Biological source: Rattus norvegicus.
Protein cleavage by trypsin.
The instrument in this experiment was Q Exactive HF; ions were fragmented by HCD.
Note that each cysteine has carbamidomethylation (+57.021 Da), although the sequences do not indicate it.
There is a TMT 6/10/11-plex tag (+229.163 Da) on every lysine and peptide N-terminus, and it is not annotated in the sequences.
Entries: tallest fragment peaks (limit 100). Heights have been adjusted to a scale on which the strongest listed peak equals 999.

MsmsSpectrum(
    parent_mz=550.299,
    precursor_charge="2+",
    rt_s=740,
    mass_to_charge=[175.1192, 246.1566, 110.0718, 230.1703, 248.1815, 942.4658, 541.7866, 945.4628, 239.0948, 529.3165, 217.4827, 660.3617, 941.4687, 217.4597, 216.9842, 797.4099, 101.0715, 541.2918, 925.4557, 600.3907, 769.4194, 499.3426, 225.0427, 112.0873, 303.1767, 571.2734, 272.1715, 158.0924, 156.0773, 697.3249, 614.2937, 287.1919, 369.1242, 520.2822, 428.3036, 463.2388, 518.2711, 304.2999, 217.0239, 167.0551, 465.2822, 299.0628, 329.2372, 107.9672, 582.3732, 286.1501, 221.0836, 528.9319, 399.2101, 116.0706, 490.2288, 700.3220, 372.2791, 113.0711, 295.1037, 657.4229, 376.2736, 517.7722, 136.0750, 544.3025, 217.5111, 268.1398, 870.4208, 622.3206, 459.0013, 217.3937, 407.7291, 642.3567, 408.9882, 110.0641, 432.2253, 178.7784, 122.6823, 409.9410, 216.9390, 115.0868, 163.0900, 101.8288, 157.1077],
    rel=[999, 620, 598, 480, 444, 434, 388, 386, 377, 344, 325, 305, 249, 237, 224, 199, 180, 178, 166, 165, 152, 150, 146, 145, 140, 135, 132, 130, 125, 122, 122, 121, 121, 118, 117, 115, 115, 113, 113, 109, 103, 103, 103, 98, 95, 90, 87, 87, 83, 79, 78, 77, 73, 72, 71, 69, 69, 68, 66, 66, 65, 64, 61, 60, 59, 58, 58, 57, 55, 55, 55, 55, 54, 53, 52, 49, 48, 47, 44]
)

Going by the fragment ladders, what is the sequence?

Precursor neutral mass is 1098.583 Da (m/z 550.299, charge state 2+).

The y ladder begins at 19.018 (water plus a proton) and is read from the C-terminus:
y1 175.1192: +156.1014 = R
y2 303.1767: +128.0575 = Q
y4 571.2734: +268.0967 = a gap, perhaps H + M
y5 700.3220: +129.0486 = E
Last y ion to MH+: 399.27 = a gap, perhaps A + V, or G + L/I, after taking off the terminal +229.16

Stepping through the b ions from the N-terminus, beginning from a proton (1.007):
b1 287.1919: +286.1846 = G with the terminal +229.16
b3 529.3165: +242.1246 = a gap, perhaps E + L/I
b4 660.3617: +131.0452 = M
b5 797.4099: +137.0482 = H
From the final b ion to the full peptide (MH+, water subtracted): 284.17 = a gap, perhaps Q + R

Between the cleavages of b 287.1919 and y 700.3220, by the precursor mass: 113.08 = L/I

Result: GIEMHQR, 1098.581 Da (calculated). The mass differences alone cannot distinguish L from I.

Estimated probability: 98%
Fragment assignments: y1 175.1192; y2 303.1767; y4 571.2734; y5 700.3220; b1 287.1919; b3 529.3165; b4 660.3617; b5 797.4099; b5++ 399.2101; b6++ 463.2388; y1-H2O 157.1077; y1-NH3 158.0924; y2-NH3 286.1501; b4-H2O 642.3567; a2 372.2791; a5 769.4194; parent-H2O++ 541.2918; parent-NH3++ 541.7866; Imm-Q 101.0715; Imm-H 110.0718; Imm-R-NH3 112.0873; intact tag 230.1703